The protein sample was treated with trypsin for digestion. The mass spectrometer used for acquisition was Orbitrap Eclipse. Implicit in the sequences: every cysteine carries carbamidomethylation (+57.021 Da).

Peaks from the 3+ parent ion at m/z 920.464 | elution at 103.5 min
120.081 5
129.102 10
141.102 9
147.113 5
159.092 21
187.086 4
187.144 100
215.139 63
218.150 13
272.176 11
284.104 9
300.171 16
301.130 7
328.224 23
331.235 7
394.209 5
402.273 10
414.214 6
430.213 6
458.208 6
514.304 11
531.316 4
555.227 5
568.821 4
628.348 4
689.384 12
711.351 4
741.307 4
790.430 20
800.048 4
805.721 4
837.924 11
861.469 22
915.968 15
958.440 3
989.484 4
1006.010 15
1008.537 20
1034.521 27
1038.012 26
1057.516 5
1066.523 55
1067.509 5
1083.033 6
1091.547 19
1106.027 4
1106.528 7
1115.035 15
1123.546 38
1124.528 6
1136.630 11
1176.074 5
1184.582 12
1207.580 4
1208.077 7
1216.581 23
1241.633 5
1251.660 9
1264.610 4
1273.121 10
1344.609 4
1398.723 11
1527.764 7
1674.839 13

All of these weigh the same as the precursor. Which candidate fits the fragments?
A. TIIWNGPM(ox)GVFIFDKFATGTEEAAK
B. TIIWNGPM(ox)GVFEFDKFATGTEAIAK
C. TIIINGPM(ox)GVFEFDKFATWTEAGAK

Option B, TIIWNGPM(ox)GVFEFDKFATGTEAIAK.

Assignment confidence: 99%
Ions assigned: 187.144 = a2, 215.139 = b2, 1066.523 = y20++, 1123.546 = y21++, 1034.521 = y20-CH4SO++, 1038.012 = y19++, 328.224 = b3, 1216.581 = y22++, 861.469 = y9, 159.092 = W immonium, 1008.537 = y10, 790.430 = y8, 1091.547 = y21-CH4SO++, 300.171 = int. IW, 1115.035 = b20++, 915.968 = y17++, 1006.010 = y19-CH4SO++, 218.150 = y2, 1674.839 = y15, 1184.582 = y22-CH4SO++, 689.384 = y7, 1136.630 = y11, 514.304 = b4, 1398.723 = y13, 272.176 = int. IW-CO, 837.924 = y15++, 1273.121 = y23++, 129.102 = y1-H2O, 402.273 = y4, 1251.660 = y12, 1527.764 = y14, 1208.077 = y22-NH3++, 331.235 = y3, 1106.528 = b20-NH3++, 301.130 = int. WN, 414.214 = int. IWN, 147.113 = y1, 120.081 = F immonium, 1057.516 = y20-H2O++, 1207.580 = y22-H2O++, 568.821 = y11++, 1106.027 = b20-H2O++, 628.348 = b5, 989.484 = y18++, 531.316 = y5, 1264.610 = y23-NH3++